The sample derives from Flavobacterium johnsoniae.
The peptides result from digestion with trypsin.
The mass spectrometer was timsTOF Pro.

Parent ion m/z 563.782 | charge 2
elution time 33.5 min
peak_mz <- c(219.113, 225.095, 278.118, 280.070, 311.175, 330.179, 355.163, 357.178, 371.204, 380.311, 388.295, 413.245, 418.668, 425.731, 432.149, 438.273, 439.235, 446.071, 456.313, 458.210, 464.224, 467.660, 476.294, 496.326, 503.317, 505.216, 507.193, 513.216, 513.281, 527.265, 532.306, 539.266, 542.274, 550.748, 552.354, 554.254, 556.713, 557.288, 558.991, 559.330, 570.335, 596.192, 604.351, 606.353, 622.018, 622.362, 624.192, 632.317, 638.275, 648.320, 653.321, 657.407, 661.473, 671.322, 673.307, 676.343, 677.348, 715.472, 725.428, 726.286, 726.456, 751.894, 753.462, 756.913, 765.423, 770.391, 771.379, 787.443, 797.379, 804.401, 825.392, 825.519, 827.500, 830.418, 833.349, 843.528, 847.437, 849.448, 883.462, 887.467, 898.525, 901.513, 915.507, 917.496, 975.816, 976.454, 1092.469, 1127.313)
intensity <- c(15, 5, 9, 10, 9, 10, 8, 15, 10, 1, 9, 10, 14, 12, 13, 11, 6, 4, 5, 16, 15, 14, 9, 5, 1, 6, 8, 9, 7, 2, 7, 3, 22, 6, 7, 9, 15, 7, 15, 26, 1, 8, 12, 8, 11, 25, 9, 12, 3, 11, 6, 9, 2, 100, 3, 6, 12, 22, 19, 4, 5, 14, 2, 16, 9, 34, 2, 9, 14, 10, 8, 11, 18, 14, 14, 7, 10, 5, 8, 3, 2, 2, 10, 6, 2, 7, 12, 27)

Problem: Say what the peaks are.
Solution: 542.274 (y4+), 671.322 (y5+), 770.391 (y6+), 883.462 (y7+), 357.178 (b3+)

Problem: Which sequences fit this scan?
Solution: ENLVEYGFR (98%)
Looks chimeric with: RNELYATQIVDKLK, charge 3, m/z 564.32; its peaks: 388.295 (y3+), 503.317 (y4+), 513.281 (b4+), 676.343 (b5+), 715.472 (y6+), 843.528 (y7+)